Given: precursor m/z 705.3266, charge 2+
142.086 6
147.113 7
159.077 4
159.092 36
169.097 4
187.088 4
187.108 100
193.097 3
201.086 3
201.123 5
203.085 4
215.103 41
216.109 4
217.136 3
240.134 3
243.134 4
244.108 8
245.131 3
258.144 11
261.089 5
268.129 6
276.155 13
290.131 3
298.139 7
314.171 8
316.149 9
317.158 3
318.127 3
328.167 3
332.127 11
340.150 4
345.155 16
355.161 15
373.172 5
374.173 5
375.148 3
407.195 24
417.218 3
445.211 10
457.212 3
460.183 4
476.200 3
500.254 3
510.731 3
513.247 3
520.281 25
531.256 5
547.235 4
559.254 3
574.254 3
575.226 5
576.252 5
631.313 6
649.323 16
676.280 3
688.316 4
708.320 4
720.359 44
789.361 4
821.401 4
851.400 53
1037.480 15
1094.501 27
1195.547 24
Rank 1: DVTGWMAELMEK
Confidence in the match: very strong, 99%
Modified residues: none | Formula: C61H96N14O20S2 | Monoisotopic mass: 1408.6367 Da | Precursor error: +1.4 ppm | Explained intensity: 87% | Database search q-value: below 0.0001 | Protein: ADP-L-glycero-D-manno-heptose-6-epimerase (rfaD, Q6MHK5) | Precursor neutral mass: 1408.639 Da | Residues the ladder does not order: D1-V2
Peaks accounted for:
142.086 6 ?
147.113 7 y1
159.077 4 int TG
159.092 36 imm(W)
169.097 4 ?
187.088 4 ?
187.108 100 a2
193.097 3 ?
201.086 3 int AE
201.123 5 int VT
203.085 4 int MA
215.103 41 b2
216.109 4 b2 isotope
217.136 3 int LM-CO
240.134 3 ?
243.134 4 int EL
244.108 8 int GW
245.131 3 int LM
258.144 11 y2-H2O
261.089 5 int ME
268.129 6 ?
276.155 13 y2
290.131 3 int WM-CO
298.139 7 b3-H2O
314.171 8 int AEL
316.149 9 b3
317.158 3 ?
318.127 3 int WM
328.167 3 ?
332.127 11 int MAE
340.150 4 ?
345.155 16 int TGW
355.161 15 b4-H2O
373.172 5 b4
374.173 5 int ELM
375.148 3 int GWM
407.195 24 y3
417.218 3 ?
445.211 10 int MAEL
457.212 3 ?
460.183 4 ?
476.200 3 int TGWM
500.254 3 ?
510.731 3 y8-NH3(2+)
513.247 3 ?
520.281 25 y4
531.256 5 a5
547.235 4 ?
559.254 3 b5
574.254 3 ?
575.226 5 ?
576.252 5 ?
631.313 6 y5-H2O
649.323 16 y5
676.280 3 ?
688.316 4 ?
708.320 4 ?
720.359 44 y6
789.361 4 ?
821.401 4 ?
851.400 53 y7
1037.480 15 y8
1094.501 27 y9
1195.547 24 y10

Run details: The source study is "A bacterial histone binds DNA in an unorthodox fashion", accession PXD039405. Sample conditions: organism: Bdellovibrio bacteriovorus; material: cells; extract: whole cell extract; method: Q Exactive, HCD, 120 min gradient. The digest was prepared with trypsin. Precursor fragmentation: HCD.